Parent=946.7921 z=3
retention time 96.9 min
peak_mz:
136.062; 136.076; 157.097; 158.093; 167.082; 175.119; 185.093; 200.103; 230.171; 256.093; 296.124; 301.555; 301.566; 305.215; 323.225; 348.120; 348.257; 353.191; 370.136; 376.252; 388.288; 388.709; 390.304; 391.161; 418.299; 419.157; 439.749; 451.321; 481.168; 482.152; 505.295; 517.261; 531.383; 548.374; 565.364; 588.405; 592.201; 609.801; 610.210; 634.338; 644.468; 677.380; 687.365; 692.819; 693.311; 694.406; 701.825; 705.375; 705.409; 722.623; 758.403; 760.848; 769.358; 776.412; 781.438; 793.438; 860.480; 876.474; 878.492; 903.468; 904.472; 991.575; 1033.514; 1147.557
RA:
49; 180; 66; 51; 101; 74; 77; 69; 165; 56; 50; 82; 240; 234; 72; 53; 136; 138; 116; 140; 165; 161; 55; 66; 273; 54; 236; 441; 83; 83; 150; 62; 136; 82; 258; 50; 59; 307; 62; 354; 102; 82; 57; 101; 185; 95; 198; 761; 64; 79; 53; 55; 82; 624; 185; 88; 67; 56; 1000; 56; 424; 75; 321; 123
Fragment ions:
- 878.49: y5+
- 705.38: b4+
- 776.41: b5+
- 451.32: y1+
- 904.47: b6+
- 634.34: b3+
- 1033.51: b7+
- 565.36: y2+
- 439.75: y5++
- 305.22: intact tag
- 781.44: y4+
- 136.08: Imm-Y
- 505.30: b2+
- 376.25: b1+
- 348.26: a1+
- 1147.56: b8+
- 167.08: PS-H2O internal
- 694.41: y3+
- 677.38: y3-NH3+
- 185.09: PS internal
- 991.58: y6+
- 200.10: AQ internal
- 860.48: y5-H2O+
- 157.10: PS-CO internal
- 687.37: b4-H2O+
- 876.47: a6+
- 758.40: b5-H2O+
Sequences that fit:
1) [+304.2071]-AEEAAQENAS[+79.9663]DYLAIPSENK[+304.2071] [95%]
Calculated mass: 2837.3617 Da
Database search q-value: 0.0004
Protein match: Sodium channel regulatory subunit beta-3 (Scn3b, Q8BHK2)
Protein's organism: Mus musculus
Neutral mass: 2837.354 Da

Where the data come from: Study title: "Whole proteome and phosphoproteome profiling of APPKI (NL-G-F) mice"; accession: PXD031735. Sample source (organism): Mus musculus. Sample details: material: brain. Enzyme used for proteolysis: trypsin. Setup: Q Exactive HF, HCD.